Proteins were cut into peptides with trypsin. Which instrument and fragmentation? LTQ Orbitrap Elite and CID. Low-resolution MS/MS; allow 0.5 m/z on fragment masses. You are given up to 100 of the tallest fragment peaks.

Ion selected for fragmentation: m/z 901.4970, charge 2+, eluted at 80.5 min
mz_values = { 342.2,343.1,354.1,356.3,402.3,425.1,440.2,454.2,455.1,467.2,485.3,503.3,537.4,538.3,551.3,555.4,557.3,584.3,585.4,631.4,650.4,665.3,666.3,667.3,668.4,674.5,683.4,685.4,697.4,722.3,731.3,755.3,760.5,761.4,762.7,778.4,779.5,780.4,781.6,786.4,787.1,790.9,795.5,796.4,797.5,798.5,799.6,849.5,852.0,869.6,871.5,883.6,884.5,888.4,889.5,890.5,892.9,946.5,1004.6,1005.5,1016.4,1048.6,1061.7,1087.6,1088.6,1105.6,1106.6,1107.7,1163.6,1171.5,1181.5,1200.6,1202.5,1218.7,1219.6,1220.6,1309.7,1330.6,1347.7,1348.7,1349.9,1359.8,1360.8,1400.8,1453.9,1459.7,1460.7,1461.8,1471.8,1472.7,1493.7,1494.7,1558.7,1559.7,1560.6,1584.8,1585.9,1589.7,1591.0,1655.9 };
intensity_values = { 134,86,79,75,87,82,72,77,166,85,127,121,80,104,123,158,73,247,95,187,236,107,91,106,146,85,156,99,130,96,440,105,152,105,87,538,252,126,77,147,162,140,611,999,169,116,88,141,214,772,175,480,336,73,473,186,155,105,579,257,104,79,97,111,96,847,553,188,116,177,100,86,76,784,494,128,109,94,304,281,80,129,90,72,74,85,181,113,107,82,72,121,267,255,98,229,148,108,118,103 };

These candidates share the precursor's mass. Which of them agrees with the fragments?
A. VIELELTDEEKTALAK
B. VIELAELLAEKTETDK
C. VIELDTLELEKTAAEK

A - VIELELTDEEKTALAK.

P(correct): 0.99
Assignments:
342.2	b(3)
402.3	y(4)
455.1	b(4)
503.3	y(5)
584.3	b(5)
585.4	b(5)+i
631.4	y(6)
674.5	y(12)^2
697.4	b(6)
731.3	y(13)^2
760.5	y(7)
795.5	y(14)^2
798.5	b(7)
852.0	y(15)^2
871.5	y(8)-H2O
889.5	y(8)
890.5	y(8)+i
1004.6	y(9)
1005.5	y(9)+i
1105.6	y(10)
1106.6	y(10)+i
1171.5	b(10)
1218.7	y(11)
1219.6	y(11)+i
1347.7	y(12)
1348.7	y(12)+i
1400.8	b(12)
1453.9	b(13)-H2O
1460.7	y(13)
1461.8	y(13)+i
1471.8	b(13)
1472.7	b(13)+i
1584.8	b(14)
1585.9	b(14)+i
1589.7	y(14)
1655.9	b(15)